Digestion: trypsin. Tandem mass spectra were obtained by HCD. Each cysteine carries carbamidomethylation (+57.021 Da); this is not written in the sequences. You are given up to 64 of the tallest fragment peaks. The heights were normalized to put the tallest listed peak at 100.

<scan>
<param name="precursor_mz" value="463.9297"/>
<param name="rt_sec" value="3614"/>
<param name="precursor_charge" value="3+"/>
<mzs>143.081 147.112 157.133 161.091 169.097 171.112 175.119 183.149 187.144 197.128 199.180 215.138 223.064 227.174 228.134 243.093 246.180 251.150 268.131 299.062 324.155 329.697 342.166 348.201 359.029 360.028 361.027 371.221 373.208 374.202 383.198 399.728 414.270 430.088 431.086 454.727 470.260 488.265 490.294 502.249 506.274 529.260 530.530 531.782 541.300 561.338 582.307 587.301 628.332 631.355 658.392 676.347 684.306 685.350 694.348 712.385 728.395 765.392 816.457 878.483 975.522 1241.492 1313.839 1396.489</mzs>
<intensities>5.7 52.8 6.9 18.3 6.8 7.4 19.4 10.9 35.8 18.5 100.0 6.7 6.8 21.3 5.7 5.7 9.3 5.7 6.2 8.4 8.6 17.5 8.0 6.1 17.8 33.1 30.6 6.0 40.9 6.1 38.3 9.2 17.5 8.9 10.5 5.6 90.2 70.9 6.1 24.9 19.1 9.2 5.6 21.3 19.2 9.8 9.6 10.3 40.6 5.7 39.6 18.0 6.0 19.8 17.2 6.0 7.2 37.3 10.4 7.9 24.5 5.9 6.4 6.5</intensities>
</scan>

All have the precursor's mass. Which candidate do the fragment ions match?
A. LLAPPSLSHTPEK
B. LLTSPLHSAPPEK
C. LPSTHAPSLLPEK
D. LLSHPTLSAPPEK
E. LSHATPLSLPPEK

Best fit: B
The b and y ions that match come to 4 for A, 13 for B, 2 for C, 7 for D and 3 for E.

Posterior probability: 99%
Assignments: [(147.112, "y1"), (373.208, "y3"), (470.260, "y4"), (541.300, "y5"), (628.332, "y6"), (765.392, "y7"), (383.198, "y7^2"), (878.483, "y8"), (975.522, "y9"), (488.265, "y9^2"), (531.782, "y10^2"), (582.307, "y11^2"), (227.174, "b2"), (199.180, "a2"), (169.097, "internal AP"), (187.144, "internal LT-CO"), (197.128, "internal LT-H2O"), (215.138, "internal LT"), (251.150, "internal LH"), (324.155, "internal PPE"), (348.201, "internal PLH"), (506.274, "internal PLHSA")]